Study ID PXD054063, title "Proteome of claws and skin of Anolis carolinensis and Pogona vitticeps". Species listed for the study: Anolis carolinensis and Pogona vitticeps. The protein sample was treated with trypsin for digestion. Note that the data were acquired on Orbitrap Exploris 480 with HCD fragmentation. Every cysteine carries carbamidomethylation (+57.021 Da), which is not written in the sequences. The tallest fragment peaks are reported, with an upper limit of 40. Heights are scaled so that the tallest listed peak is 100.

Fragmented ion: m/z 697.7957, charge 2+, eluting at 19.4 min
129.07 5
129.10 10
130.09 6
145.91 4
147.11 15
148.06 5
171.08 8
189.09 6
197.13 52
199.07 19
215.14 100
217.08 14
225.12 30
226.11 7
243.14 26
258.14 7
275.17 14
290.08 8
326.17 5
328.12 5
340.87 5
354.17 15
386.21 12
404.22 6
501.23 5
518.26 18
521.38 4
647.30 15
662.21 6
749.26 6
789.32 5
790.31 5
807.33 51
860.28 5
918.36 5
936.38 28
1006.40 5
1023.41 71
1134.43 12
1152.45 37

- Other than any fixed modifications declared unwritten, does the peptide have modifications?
  None.

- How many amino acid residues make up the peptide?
  It has 11 residues.

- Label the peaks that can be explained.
  * 147.11 = y(1)
* 275.17 = y(2)
* 404.22 = y(3)
* 518.26 = y(4)
* 647.30 = y(5)
* 807.33 = y(6)
* 936.38 = y(7)
* 1023.41 = y(8)
* 1152.45 = y(9)
* 243.14 = b(2)
* 129.10 = y(1)-H2O
* 130.09 = y(1)-NH3
* 258.14 = y(2)-NH3
* 386.21 = y(3)-H2O
* 501.23 = y(4)-NH3
* 789.32 = y(6)-H2O
* 790.31 = y(6)-NH3
* 918.36 = y(7)-H2O
* 1134.43 = y(9)-H2O
* 225.12 = b(2)-H2O
* 354.17 = b(3)-H2O
* 215.14 = a(2)
* 189.09 = internal-ES-CO
* 199.07 = internal-ES-H2O
* 217.08 = internal-ES
* 290.08 = internal-EC

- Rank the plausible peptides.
  #1 ELESECENEQK (confidence 99%)

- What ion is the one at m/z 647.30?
  Peak m/z 647.30 -> y(5): the last 5 residues (ENEQK), charge 1+.